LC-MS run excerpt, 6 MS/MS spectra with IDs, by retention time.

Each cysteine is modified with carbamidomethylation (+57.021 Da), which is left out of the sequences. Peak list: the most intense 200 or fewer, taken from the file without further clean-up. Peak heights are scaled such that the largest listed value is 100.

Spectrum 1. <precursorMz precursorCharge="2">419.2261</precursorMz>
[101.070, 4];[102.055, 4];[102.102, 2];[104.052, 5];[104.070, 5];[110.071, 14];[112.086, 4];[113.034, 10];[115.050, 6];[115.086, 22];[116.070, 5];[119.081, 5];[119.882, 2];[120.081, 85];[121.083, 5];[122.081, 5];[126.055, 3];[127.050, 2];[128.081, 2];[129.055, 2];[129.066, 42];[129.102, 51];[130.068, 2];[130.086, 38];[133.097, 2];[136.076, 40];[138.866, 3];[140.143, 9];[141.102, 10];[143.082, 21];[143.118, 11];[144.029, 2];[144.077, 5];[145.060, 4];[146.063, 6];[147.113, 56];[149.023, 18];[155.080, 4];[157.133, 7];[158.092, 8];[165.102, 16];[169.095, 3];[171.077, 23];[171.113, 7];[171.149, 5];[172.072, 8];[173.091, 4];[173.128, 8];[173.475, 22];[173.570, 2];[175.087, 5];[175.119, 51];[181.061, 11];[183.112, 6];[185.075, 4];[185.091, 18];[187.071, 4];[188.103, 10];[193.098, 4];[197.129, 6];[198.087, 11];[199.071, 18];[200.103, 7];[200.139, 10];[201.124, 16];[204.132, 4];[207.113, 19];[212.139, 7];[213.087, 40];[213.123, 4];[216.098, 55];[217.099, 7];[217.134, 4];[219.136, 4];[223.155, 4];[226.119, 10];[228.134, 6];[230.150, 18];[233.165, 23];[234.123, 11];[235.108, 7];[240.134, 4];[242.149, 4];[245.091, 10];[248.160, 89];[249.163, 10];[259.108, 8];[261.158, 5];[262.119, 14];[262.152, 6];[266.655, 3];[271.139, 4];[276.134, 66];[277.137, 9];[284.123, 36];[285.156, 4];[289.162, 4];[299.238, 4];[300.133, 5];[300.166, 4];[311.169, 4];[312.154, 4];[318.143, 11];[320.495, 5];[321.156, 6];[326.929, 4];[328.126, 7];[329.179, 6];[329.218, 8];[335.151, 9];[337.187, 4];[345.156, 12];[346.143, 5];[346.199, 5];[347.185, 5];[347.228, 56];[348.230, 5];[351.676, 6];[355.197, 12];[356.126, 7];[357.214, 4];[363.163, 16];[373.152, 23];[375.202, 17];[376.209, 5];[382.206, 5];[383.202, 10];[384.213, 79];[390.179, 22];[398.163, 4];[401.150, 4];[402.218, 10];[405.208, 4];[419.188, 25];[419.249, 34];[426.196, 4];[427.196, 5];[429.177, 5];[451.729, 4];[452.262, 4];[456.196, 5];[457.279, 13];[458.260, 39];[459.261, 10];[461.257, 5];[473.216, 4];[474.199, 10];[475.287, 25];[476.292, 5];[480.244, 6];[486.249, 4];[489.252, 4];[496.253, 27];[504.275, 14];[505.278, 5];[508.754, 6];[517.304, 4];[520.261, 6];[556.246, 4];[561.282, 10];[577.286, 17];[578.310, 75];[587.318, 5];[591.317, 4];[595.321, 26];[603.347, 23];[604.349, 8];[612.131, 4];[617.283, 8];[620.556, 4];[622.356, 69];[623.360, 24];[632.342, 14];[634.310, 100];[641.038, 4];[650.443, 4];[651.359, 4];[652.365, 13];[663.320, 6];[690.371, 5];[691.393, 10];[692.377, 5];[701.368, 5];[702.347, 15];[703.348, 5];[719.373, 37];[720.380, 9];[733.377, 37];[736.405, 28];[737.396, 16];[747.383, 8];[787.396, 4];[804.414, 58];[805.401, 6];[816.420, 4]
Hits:
1. TNFQVTK | 99%
Theoretical neutral mass: 836.4392 Da
Precursor mass error: -1.9 ppm
Matched intensity: 33%
Source protein: Carbamoyl-phosphate synthase [ammonia], mitochondrial (Cps1, Q8C196)
Location: 1465-1471
Organism: Mus musculus
Measured neutral mass: 836.438 Da
Peaks accounted for:
248.160: y2
120.081: immonium F
622.356: y5
147.113: y1
347.228: y3
216.098: b2
129.102: y1-H2O
458.260: y4-NH3
130.086: y1-NH3
719.373: y6-NH3
736.405: y6
475.287: y4
623.360: y5 iso1
390.179: internal NFQ
230.150: y2-H2O
199.071: b2-NH3
375.202: internal FQV
363.163: b3
457.279: y4-H2O
345.156: b3-H2O
198.087: b2-H2O
188.103: a2
459.261: y4-NH3 iso1
249.163: y2 iso1
474.199: b4-NH3
720.380: y6-NH3 iso1
329.218: y3-H2O
217.099: b2 iso1
329.179: internal QVT
376.209: internal FQV iso1
121.083: immonium F iso1
348.230: y3 iso1
346.143: b3-NH3
476.292: y4 iso1
311.169: internal QVT-H2O
101.070: immonium Q
473.216: b4-H2O

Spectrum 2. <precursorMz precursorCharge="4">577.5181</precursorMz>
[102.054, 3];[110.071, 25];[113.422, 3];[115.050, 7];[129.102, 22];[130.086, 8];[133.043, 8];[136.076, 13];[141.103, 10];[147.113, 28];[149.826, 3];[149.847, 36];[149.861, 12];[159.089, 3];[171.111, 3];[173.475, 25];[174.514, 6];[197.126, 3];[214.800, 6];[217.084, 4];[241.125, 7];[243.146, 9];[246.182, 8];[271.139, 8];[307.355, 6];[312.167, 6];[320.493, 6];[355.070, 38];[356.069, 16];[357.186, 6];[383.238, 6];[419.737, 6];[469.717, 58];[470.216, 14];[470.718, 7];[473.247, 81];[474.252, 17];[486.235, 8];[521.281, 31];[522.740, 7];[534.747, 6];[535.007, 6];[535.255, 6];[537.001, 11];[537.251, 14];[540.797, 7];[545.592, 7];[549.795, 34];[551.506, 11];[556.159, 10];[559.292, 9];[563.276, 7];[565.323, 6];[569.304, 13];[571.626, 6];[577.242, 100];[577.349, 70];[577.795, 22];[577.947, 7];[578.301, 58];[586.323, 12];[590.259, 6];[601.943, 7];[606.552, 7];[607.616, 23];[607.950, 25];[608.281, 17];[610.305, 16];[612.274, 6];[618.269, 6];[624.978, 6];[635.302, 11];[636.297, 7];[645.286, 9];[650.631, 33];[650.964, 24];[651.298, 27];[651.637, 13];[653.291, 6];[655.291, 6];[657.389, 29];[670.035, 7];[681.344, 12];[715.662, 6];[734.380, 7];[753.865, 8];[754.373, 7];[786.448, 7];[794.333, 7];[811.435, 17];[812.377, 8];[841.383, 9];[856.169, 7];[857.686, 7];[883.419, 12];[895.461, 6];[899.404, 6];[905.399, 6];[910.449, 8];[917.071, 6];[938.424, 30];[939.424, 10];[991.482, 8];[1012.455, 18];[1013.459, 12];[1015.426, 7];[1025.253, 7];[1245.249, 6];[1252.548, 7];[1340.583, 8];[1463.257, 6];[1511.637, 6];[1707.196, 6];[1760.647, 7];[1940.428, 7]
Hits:
1. NK(gg)EWRPQDAEPCAHPNSR as its M+1 isotope | 90%
Theoretical neutral mass: 2305.0407 Da
Matched intensity: 31%
Source protein: Phosphoenolpyruvate carboxykinase, cytosolic [GTP] (Pck1, Q9Z2V4)
Location: 388-405
Organism: Mus musculus
Measured neutral mass: 2306.043 Da (M+1 peak)
Peaks accounted for:
473.247: y4
469.717: y8^2+
650.631: y16^3+
938.424: y8
651.298: y16^3+ iso2
110.071: immonium H
607.950: y15^3+ iso1
650.964: y16^3+ iso1
607.616: y15^3+
474.252: y4 iso1
608.281: y15^3+ iso2
610.305: y5
470.216: y8^2+ iso1
651.637: y16^3+ iso3
681.344: y6
939.424: y8 iso1
841.383: y7
133.043: immonium C(cam)
486.235: b3
470.718: y8^2+ iso2
545.592: y14^3+
618.269: y11-H2O^2+
357.186: b2
655.291: b4-NH3
159.089: immonium W
102.054: immonium E

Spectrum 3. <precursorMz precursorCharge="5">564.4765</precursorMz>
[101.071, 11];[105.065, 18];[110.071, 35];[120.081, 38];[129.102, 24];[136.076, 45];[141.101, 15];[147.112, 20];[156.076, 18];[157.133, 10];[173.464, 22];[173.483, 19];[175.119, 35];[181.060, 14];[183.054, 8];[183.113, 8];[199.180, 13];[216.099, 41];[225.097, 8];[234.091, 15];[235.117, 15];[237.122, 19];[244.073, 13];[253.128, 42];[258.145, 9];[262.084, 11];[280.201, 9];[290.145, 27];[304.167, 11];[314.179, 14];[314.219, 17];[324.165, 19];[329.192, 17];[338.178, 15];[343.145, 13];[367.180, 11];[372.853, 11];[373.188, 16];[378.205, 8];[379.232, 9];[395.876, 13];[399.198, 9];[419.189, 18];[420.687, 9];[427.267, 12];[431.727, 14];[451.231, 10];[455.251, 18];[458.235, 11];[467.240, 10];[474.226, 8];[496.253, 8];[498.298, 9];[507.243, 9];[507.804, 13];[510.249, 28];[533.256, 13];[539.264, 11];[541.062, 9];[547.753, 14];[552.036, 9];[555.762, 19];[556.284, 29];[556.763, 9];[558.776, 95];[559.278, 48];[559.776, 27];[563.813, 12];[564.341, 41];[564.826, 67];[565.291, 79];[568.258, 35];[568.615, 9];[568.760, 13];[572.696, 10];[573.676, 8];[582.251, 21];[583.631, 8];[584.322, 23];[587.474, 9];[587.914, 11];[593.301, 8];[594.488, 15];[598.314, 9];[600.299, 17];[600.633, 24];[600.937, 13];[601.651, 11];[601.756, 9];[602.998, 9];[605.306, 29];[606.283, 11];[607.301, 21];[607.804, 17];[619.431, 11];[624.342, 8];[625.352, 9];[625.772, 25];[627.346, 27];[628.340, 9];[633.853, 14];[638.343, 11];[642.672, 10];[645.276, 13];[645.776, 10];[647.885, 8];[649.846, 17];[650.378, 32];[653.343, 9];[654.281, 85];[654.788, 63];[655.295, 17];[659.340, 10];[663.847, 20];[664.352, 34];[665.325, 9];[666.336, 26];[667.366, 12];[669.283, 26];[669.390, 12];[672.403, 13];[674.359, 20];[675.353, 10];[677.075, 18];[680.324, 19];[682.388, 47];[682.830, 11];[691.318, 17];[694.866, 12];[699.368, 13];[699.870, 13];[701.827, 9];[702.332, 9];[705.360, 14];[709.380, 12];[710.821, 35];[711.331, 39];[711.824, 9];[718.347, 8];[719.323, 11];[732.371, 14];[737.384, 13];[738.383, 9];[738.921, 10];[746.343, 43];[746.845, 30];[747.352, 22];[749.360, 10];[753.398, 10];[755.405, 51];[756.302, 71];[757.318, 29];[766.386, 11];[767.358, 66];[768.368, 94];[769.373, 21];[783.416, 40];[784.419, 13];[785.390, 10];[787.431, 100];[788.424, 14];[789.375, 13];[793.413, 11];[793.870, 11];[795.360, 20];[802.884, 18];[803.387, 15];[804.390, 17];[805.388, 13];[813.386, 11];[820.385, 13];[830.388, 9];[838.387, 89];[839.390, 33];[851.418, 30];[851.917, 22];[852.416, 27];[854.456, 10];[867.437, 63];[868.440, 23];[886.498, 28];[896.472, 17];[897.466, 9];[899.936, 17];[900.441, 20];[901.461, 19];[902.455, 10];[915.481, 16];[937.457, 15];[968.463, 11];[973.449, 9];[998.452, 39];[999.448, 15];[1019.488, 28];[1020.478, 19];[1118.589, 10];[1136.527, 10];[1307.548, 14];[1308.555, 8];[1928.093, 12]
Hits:
1. SQLSHLSHEPPLAIGDHK(gg)SSYEDR as its M+1 isotope | 99%
Theoretical neutral mass: 2816.3478 Da
Matched intensity: 35%
Source protein: Bile salt export pump (Abcb11, Q9QY30)
Location: 703-726
Organism: Mus musculus
Measured neutral mass: 2817.346 Da (M+1 peak)
Peaks accounted for:
558.776: b10^2+
654.281: y10^2+
756.302: y6
654.788: y10^2+ iso1
559.278: b10^2+ iso1
136.076: immonium Y
746.343: y12^2+
216.099: b2
998.452: y7
568.258: y8^2+
175.119: y1
110.071: immonium H
710.821: y11^2+
664.352: b12^2+ iso1
851.418: y14^2+
746.845: y12^2+ iso1
1019.488: b9
510.249: b9^2+
559.776: b10^2+ iso2
852.416: y14^2+ iso2
290.145: y2
669.283: y5
625.772: y9^2+
600.633: y15^3+ iso1
851.917: y14^2+ iso1
747.352: y12^2+ iso2
582.251: y4
607.301: b11^2+
900.441: y15^2+ iso1
663.847: b12^2+
901.461: b17-H2O^2+
802.884: y13^2+
419.189: y3
655.295: y10^2+ iso2
899.936: y15^2+
607.804: b11^2+ iso1
600.299: y15^3+
373.188: b10^3+ iso1
999.448: y7 iso1
803.387: y13^2+ iso1
1307.548: y10
699.368: b13^2+
645.276: y10-H2O^2+
568.760: y8^2+ iso1
699.870: b13^2+ iso1
101.071: immonium Q
372.853: b10^3+
793.870: y13-H2O^2+
645.776: y10-H2O^2+ iso1
753.398: b7
379.232: internal PPLA
701.827: y11-H2O^2+
702.332: y11-H2O^2+ iso1
830.388: y21^3+
474.226: y11^3+
1308.555: y10 iso1

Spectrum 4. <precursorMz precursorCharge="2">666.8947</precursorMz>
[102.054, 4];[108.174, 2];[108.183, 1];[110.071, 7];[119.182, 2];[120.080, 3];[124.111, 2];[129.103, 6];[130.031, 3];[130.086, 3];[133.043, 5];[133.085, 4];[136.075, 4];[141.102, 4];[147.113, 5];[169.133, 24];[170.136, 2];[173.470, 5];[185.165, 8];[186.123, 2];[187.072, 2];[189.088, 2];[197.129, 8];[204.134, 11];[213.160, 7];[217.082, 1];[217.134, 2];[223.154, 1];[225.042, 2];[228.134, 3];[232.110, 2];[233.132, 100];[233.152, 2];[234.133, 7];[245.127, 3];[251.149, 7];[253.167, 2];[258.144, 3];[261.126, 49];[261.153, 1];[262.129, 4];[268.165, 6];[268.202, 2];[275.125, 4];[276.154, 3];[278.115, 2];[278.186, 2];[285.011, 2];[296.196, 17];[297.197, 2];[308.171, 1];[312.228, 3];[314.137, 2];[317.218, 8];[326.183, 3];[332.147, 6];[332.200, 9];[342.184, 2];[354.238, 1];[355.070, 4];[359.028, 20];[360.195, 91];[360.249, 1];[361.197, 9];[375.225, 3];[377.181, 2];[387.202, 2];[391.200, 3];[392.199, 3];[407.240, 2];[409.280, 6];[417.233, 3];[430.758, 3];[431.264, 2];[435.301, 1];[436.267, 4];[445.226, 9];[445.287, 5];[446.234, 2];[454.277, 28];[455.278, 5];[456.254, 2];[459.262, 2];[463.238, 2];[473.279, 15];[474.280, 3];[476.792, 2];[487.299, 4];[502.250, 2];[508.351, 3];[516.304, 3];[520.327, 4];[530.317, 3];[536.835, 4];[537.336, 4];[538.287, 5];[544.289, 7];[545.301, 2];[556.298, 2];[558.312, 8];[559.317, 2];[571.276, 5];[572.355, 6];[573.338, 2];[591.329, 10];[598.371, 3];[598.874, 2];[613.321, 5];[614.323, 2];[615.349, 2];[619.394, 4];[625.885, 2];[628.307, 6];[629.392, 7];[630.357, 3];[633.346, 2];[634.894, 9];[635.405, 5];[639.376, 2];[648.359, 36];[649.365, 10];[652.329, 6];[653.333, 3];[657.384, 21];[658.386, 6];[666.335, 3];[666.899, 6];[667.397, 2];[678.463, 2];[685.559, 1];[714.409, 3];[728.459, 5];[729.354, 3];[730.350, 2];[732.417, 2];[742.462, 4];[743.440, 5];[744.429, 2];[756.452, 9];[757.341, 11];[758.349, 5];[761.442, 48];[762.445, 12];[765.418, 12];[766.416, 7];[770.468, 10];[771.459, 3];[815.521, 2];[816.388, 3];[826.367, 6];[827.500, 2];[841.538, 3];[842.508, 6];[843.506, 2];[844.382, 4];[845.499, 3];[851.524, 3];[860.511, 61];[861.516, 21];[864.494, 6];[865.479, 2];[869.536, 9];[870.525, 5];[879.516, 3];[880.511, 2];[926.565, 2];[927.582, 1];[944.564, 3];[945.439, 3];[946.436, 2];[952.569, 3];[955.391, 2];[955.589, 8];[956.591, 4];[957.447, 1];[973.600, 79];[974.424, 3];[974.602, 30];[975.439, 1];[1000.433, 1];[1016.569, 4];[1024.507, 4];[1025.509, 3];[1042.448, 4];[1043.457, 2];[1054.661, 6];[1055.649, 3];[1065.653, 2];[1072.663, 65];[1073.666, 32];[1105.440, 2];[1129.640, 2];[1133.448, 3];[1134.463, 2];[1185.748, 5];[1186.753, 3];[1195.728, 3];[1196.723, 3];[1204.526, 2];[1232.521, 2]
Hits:
1. M(ox)IVIVLGHHLGK | 99%
Theoretical neutral mass: 1331.7748 Da
Precursor mass error: +0.1 ppm
Matched intensity: 63%
Measured neutral mass: 1331.775 Da
Peaks accounted for:
233.132: a2
360.195: b3
973.600: y9
1072.663: y10
860.511: y8
261.126: b2
761.442: y7
648.359: y6
1073.666: y10 iso1
974.602: y9 iso1
454.277: y4
861.516: y8 iso1
296.196: b3-CH4SO
473.279: b4
762.445: y7 iso1
204.134: y2
649.365: y6 iso1
332.200: a3
634.894: parent-CH4SO^2+
361.197: b3 iso1
185.165: internal IV-CO
317.218: y3
197.129: b2-CH4SO
251.149: internal HL
213.160: internal IV
110.071: immonium H
234.133: a2 iso1
409.280: b4-CH4SO
129.103: y1-H2O
666.899: parent^2+
332.147: internal GHH
147.113: y1
445.287: a4
455.278: y4 iso1
1185.748: y11
262.129: b2 iso1
536.835: y10^2+
275.125: internal HH
537.336: y10^2+ iso1
436.267: y4-H2O
1016.569: b9
487.299: y9^2+
508.351: b5-CH4SO
312.228: internal VIV
952.569: b9-CH4SO
879.516: b8
430.758: y8^2+
130.086: y1-NH3
1186.753: y11 iso1
474.280: b4 iso1
342.184: b3-H2O
1065.653: b10-CH4SO
667.397: parent^2+ iso1
186.123: y2-H2O
431.264: y8^2+ iso1
297.197: b3-CH4SO iso1
407.240: internal VLGH
223.154: internal HL-CO
308.171: internal LGH

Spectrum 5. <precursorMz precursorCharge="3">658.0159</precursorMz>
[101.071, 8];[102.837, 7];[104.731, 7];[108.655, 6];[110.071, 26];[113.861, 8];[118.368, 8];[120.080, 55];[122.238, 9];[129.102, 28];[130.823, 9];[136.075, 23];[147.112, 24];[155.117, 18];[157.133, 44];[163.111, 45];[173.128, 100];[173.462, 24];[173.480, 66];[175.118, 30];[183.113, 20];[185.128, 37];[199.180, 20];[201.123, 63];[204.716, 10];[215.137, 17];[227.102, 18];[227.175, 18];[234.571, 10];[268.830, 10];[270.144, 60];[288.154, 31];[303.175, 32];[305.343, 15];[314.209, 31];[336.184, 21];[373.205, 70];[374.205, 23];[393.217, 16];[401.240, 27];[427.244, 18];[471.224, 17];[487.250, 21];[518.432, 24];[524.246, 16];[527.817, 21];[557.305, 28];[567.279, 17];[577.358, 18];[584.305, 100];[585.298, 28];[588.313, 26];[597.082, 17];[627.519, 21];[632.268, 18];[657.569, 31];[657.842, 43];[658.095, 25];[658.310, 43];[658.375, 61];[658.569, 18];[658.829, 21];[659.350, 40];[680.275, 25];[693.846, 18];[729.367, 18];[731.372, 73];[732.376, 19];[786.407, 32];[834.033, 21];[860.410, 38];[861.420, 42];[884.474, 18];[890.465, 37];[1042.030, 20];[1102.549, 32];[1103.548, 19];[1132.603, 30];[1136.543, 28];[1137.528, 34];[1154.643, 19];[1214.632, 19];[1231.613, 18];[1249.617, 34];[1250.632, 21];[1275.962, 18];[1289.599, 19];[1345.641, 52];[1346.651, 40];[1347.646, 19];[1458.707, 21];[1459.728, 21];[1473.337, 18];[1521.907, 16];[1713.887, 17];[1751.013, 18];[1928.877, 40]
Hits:
1. LSSILLDQK(gg)EFPNPEK | 99%
Theoretical neutral mass: 1971.0313 Da
Precursor mass error: -2.8 ppm
Matched intensity: 40%
Source protein: Cytochrome P450 2C44 (Cyp2c23, E9Q5K4)
Location: 395-410
Organism: Mus musculus
Measured neutral mass: 1971.026 Da
Peaks accounted for:
173.128: a2
584.305: y5
731.372: y6
373.205: y3
201.123: b2
270.144: b3-H2O
120.080: immonium F
1345.641: y10
861.420: y7 iso1
1346.651: y10 iso1
860.410: y7
1102.549: y8
786.407: y12^2+
314.209: internal SIL
288.154: b3
129.102: y1-H2O
401.240: b4
147.112: y1
374.205: y3 iso1
1458.707: y11
487.250: y4
183.113: b2-H2O
1347.646: y10 iso2
732.376: y6 iso1
1103.548: y8 iso1
567.279: y5-NH3
101.071: immonium Q

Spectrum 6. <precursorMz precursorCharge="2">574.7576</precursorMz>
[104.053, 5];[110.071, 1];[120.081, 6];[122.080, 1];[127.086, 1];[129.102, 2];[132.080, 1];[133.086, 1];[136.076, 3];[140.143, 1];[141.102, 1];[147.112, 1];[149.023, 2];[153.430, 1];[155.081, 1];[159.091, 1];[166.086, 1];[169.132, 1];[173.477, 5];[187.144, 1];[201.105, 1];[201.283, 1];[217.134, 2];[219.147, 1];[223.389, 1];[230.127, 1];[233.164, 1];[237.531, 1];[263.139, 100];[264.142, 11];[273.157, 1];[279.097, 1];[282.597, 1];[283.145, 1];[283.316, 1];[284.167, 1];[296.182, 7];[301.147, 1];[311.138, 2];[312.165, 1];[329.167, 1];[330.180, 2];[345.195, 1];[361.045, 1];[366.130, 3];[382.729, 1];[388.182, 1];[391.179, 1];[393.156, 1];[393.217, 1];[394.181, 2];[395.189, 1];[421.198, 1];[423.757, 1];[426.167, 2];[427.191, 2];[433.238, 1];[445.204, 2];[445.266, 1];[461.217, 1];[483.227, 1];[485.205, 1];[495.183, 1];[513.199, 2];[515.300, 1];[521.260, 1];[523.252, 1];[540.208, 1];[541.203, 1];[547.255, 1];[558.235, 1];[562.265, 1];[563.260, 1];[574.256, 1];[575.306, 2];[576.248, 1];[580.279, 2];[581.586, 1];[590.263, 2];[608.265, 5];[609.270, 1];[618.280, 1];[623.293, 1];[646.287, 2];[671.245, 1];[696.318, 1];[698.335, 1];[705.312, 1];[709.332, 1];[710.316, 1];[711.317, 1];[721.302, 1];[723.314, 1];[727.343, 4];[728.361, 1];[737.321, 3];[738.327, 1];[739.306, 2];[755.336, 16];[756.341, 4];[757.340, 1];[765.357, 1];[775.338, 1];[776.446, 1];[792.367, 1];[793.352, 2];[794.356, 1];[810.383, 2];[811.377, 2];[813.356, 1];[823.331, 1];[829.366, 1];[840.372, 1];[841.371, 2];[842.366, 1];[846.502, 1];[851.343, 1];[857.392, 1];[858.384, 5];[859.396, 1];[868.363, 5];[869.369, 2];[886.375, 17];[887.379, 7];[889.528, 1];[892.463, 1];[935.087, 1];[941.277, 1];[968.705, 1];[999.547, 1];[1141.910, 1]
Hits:
1. K(gg)SDYFMPF | 99%
Theoretical neutral mass: 1147.5008 Da
Precursor mass error: -0.2 ppm
Matched intensity: 67%
Measured neutral mass: 1147.501 Da
Peaks accounted for:
263.139: y2
886.375: b6
755.336: b5
264.142: y2 iso1
887.379: b6 iso1
120.081: immonium F
858.384: a6
608.265: b4
104.053: immonium M
868.363: b6-H2O
756.341: b5 iso1
727.343: a5
136.076: immonium Y
737.321: b5-H2O
366.130: internal SDY
445.204: b3
869.369: b6-H2O iso1
426.167: internal DYF
330.180: b2
394.181: y3
590.263: b4-H2O
311.138: internal YF
513.199: internal SDYF
427.191: b3-H2O
738.327: b5-H2O iso1
283.145: internal YF-CO
609.270: b4 iso1
166.086: y1
279.097: internal DY
757.340: b5 iso2
312.165: b2-H2O

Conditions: Source organism: Mus musculus. Sample details: material: liver tissue; health: normal tissue. Proteolysis: trypsin. Mass spectrometer: Orbitrap Fusion. Fragmentation method: HCD.